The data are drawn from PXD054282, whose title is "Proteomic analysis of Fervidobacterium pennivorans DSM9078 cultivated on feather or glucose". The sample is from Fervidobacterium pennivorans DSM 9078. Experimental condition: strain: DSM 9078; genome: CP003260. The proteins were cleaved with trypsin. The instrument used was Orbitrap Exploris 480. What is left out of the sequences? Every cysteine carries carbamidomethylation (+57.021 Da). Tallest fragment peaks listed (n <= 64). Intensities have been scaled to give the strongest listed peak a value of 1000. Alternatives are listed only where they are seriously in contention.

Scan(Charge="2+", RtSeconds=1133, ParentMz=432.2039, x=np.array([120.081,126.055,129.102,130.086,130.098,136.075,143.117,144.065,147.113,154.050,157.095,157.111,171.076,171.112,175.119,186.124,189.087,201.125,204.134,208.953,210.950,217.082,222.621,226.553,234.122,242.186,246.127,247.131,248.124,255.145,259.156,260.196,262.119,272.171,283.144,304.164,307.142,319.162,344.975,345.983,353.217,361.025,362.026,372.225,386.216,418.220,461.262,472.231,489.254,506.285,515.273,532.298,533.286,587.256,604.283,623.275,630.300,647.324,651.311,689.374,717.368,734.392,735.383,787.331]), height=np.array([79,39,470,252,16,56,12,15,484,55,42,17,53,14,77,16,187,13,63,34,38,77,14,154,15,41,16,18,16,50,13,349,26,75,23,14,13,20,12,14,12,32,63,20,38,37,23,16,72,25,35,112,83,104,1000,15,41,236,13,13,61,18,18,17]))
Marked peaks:
m/z 175.119: y(1) +R
m/z 272.171: y(2) +P
m/z 386.216: y(3) +N
m/z 533.286: y(4) +F
m/z 647.324: y(5) +N
m/z 217.082: b(2) +SE
m/z 255.145: y(2)-NH3
m/z 515.273: y(4)-H2O
m/z 630.300: y(5)-NH3
m/z 189.087: a(2)
m/z 120.081: Imm-F
Candidate: SENFNPR - almost certain
Monoisotopic mass: 862.3933 Da | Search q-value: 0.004 | From protein: tRNA pseudouridine synthase A (truA, H9UAR9) | Measured neutral mass: 862.393 Da | Order not fixed by the main ion series: S1-E2